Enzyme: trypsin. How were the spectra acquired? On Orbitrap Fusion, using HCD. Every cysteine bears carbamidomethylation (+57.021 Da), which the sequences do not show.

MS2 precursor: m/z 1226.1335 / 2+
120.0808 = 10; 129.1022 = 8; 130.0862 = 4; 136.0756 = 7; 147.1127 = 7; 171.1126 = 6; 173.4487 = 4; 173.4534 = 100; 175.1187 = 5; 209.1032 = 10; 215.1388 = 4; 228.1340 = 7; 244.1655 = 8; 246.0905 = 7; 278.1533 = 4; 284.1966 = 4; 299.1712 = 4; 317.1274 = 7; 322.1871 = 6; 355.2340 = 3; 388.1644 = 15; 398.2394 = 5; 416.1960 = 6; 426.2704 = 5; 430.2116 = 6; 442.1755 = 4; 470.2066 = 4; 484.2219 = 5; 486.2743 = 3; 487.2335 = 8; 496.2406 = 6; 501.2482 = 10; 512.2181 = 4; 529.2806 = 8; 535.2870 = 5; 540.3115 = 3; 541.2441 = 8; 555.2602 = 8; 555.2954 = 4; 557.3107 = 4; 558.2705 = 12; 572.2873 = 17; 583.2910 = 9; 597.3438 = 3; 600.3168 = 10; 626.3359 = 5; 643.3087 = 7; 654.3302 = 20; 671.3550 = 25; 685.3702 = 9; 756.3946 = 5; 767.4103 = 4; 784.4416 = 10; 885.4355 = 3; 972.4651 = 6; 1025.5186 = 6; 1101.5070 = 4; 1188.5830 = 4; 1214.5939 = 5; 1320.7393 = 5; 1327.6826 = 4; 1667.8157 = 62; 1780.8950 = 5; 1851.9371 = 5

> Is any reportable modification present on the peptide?
No.

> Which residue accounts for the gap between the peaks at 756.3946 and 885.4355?
That is a gap of 129.0409, so it matches glutamate (E) (residue mass 129.0426).

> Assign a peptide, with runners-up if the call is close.
VAINMAAIPENLLESELFGYEK
Estimated confidence: confident, 99%

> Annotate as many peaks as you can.
1667.8157 [y14]; 671.3550 [b7]; 654.3302 [b7-NH3]; 388.1644 [int(NMAA)]; 784.4416 [b8]; 120.0808 [Imm-F]; 600.3168 [b6]; 583.2910 [b6-NH3]; 529.2806 [b5]; 129.1022 [y1-H2O]; 643.3087 [y5]; 317.1274 [int(NMA)]; 246.0905 [int(NM)]; 147.1127 [y1]; 228.1340 [int(IN)]; 136.0756 [Imm-Y]; 972.4651 [y8]; 171.1126 [b2]; 496.2406 [y4]; 430.2116 [int(AINM)]; 756.3946 [y6]; 1851.9371 [y16]; 398.2394 [b4]; 1780.8950 [y15]; 1214.5939 [y10]; 299.1712 [int(AIN)]; 284.1966 [b3]; 1101.5070 [y9]; 767.4103 [b8-NH3]; 130.0862 [y1-NH3]; 1327.6826 [y11]; 885.4355 [y7]

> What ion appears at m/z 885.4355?
It is y7 at m/z 885.4355: the last 7 residues (ELFGYEK), charge 1+.

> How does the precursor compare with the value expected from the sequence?
Theoretical m/z 1226.1274; mass error +4.9 ppm.

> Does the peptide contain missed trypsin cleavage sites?
No, none.